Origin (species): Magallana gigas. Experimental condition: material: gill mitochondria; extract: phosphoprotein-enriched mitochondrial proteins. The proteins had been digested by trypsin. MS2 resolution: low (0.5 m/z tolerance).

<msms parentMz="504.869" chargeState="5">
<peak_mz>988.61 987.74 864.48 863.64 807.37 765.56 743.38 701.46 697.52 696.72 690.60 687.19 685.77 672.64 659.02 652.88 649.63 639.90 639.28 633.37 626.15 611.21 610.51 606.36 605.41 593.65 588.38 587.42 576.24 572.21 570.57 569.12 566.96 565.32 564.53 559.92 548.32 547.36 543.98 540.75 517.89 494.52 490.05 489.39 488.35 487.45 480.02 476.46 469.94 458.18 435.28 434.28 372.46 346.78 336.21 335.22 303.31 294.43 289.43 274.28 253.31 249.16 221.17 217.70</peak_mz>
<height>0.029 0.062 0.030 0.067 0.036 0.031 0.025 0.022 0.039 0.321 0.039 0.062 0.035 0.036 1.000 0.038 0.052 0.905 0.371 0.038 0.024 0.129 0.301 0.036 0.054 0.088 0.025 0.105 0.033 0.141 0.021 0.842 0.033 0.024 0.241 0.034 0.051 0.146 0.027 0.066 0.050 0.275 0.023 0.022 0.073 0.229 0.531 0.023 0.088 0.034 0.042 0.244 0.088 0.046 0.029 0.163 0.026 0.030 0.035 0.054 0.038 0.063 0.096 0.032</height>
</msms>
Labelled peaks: 221.17 = a2; 249.16 = b2; 335.22 = y2; 372.46 = y6++; 434.28 = y3; 435.28 = y3 isotope; 480.02 = y12+++; 547.36 = y4; 548.32 = y4 isotope; 572.21 = y14+++; 587.42 = b6-H2O; 588.38 = b6-H2O isotope; 593.65 = b16+++; 605.41 = b6; 610.51 = y15+++; 639.28 = y16+++; 659.02 = b18+++; 696.72 = b19+++; 743.38 = y6; 987.74 = b18++
Shortlist:
1) TFLGSVSDYILHHAHVPVLVC[Carbamidomethyl]R | high, 99%
PTMs: carbamidomethylation on C21
Elemental formula: C115H178N32O30S
Monoisotopic mass: 2519.3107 Da
Share of listed intensity explained: 49%
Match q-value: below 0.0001
Precursor neutral mass: 2519.309 Da
Stretches of unproven order: T1-F2, L3-V6, Y9-I10, L11-V16, P17-V18, C21-R22